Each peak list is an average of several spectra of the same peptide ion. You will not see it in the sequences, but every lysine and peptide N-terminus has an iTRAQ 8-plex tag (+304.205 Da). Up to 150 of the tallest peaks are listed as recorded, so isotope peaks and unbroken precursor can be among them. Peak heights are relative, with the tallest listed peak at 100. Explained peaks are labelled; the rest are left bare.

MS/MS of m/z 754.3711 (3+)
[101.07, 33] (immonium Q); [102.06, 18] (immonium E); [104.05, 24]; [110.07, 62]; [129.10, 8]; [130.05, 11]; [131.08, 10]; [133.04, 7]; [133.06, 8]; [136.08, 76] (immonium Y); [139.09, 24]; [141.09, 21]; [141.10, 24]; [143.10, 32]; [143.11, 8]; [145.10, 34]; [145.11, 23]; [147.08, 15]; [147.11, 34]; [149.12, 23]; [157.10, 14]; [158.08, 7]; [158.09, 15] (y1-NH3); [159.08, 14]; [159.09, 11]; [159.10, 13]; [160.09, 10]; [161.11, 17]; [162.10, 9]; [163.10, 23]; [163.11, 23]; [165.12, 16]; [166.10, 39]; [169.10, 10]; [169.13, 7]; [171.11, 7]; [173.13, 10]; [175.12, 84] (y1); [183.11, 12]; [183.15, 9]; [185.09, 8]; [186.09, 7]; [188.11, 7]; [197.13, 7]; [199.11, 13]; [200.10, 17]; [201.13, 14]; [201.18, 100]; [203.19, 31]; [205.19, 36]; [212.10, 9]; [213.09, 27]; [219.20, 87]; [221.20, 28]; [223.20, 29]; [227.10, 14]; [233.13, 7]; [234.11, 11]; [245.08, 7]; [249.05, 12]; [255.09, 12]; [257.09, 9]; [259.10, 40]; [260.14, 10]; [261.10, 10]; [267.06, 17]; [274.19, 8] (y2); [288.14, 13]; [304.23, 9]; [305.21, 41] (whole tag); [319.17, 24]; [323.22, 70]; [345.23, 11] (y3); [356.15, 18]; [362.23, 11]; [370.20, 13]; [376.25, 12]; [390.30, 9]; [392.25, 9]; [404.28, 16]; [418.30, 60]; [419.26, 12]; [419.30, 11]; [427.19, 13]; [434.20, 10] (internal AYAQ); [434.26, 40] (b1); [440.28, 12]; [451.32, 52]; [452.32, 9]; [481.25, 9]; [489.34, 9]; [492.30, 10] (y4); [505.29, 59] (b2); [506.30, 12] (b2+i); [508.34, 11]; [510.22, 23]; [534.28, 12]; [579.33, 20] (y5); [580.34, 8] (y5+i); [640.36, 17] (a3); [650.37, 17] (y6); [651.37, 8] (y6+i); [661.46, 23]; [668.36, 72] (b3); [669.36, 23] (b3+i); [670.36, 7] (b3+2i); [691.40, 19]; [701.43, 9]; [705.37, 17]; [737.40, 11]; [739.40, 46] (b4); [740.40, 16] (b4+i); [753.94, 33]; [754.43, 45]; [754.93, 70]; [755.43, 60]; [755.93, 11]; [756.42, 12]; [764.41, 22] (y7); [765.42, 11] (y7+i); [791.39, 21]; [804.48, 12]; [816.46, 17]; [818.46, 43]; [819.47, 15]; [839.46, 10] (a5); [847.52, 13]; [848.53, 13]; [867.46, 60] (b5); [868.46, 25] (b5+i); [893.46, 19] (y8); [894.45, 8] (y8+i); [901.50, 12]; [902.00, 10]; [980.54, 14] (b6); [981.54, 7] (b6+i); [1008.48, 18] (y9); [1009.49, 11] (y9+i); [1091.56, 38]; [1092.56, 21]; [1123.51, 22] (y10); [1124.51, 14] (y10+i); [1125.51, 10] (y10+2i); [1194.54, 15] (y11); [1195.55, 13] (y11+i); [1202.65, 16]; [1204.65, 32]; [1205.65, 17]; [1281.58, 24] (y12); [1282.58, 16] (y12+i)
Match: EAYAQLSADDENASFAVR (0.99)
Mods: only the fixed ones | Explained intensity: 30% | Backbone bonds with an ion: 17 of 17 | From protein: Phosphoenolpyruvate synthase (ppsA, P23538) | Residues: 110-127

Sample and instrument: Source organism: Escherichia coli. Fragmentation was carried out by HCD.